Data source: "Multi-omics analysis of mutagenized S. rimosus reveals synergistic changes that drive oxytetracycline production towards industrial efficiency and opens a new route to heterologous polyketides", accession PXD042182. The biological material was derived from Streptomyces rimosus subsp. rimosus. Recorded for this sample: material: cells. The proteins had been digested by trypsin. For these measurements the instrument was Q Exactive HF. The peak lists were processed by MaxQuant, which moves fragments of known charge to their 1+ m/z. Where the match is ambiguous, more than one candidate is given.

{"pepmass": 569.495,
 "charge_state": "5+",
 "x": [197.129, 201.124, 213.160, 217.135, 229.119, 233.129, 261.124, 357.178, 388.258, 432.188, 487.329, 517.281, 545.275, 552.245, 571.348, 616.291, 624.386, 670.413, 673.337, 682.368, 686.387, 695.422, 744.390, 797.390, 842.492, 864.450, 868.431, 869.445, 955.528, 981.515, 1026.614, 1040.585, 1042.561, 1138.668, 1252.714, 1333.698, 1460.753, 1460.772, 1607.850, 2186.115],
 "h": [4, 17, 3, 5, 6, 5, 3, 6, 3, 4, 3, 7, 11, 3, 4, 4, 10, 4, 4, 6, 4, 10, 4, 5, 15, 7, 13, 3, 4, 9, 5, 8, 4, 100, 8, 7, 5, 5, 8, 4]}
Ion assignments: 388.258 y4, 487.329 y5 +V, 624.386 y6 +H, 695.422 y7 +A, 842.492 y8 +F, 1026.614 y10 +AL, 1252.714 y12 +PE, 2186.115 y21, 545.275 b6, 517.281 a6, 357.178 internal GAVE, 432.188 internal PYGGG
Sequence: IPYGGGIGAVEHHSESPEALFAHVAGLK
Estimated confidence: fairly confident
PTMs: none | Cleavages seen: 9 of 27 | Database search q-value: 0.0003 | Order not fixed by the main ion series: I1-G6, G8-S16, P17-E18, A19-L20, A25-K28